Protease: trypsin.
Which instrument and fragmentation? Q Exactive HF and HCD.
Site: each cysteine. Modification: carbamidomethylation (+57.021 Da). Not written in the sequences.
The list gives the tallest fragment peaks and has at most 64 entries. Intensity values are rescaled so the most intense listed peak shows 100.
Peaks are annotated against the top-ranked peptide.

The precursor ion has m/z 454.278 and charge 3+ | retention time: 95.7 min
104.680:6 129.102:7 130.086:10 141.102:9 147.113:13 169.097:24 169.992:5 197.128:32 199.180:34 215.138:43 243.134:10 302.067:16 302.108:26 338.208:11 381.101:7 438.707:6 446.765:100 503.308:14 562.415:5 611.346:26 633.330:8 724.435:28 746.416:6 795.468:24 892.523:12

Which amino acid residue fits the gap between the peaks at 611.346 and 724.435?
The spacing comes out at 113.089. That corresponds to leucine or isoleucine (L/I), residue mass 113.084.

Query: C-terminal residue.
Lysine [K].

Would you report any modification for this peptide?
None.

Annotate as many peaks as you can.
147.113 [y1], 611.346 [y5], 724.435 [y6], 795.468 [y7], 892.523 [y8], 446.765 [y8++], 503.308 [y9++], 243.134 [b2], 129.102 [y1-H2O], 130.086 [y1-NH3], 338.208 [b3-H2O], 215.138 [a2], 141.102 [internal-PA-CO], 169.097 [internal-PA], 633.330 [internal-PAIHDV]

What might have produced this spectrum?
ELLLPAIHDVIK - 99%

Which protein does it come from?
Ribosome maturation factor RimM (rimM, A0A3Q8C9V3, Liquorilactobacillus hordei), residues 139 to 150.

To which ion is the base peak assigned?
The ion y8++ gives the peak at m/z 446.765; it corresponds to the last 8 residues (PAIHDVIK), charge 2+.

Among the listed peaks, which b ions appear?
b2.

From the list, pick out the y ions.
y1, y5, y6, y7, y8 and y9.